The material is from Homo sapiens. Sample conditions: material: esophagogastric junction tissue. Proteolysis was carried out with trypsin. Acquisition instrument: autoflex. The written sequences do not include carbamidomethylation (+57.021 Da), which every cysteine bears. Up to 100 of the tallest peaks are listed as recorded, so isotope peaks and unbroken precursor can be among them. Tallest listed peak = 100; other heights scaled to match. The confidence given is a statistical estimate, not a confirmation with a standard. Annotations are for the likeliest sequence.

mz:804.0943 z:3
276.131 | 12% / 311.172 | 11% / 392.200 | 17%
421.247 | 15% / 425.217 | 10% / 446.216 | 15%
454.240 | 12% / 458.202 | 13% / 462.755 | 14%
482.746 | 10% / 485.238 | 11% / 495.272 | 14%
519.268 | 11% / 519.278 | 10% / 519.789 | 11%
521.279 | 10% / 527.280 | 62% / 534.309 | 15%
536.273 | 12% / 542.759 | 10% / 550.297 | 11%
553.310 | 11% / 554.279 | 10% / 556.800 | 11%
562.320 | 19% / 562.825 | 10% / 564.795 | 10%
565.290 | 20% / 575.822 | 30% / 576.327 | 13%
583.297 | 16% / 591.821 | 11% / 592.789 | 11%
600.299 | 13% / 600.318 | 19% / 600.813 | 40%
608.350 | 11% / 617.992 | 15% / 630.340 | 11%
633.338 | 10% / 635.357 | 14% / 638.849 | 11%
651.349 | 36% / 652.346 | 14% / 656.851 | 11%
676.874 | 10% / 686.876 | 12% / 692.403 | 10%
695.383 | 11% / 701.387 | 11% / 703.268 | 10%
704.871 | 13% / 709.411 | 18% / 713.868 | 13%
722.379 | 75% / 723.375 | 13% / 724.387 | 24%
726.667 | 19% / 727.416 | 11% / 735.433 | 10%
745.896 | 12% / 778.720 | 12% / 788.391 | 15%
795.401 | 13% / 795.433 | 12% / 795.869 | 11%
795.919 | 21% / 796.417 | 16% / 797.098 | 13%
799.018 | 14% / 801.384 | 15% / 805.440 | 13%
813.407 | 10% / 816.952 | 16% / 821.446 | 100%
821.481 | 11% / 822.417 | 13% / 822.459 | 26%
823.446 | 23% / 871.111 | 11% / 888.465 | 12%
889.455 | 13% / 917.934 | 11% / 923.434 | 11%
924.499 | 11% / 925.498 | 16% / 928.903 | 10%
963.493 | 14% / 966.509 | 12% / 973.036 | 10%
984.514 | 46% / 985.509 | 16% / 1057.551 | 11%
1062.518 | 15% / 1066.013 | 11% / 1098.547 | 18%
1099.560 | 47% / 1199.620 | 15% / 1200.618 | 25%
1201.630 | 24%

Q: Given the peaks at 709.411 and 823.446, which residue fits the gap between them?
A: Observed 114.035, residue mass 114.043, matched to asparagine (N).

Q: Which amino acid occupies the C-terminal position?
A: R, arginine.

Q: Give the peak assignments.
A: 821.446 -> y7; 722.379 -> y6; 527.280 -> b9-H2O²⁺; 984.514 -> y8; 651.349 -> y5; 823.446 -> b7; 600.318 -> b11²⁺; 1098.547 -> y9; 709.411 -> b6; 1199.620 -> b11; 421.247 -> y3; 462.755 -> b8²⁺; 495.272 -> b4; 795.401 -> b14²⁺; 713.868 -> b13²⁺; 704.871 -> b13-H2O²⁺; 966.509 -> y8-H2O; 276.131 -> int FGA; 454.240 -> b8-NH3²⁺; 550.297 -> y4; 608.350 -> b5; 656.851 -> b12²⁺; 924.499 -> b8; 564.795 -> b10²⁺; 633.338 -> y5-H2O

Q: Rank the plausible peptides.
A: HMLLLTNTFGAINYVATEVFR
Match confidence: confident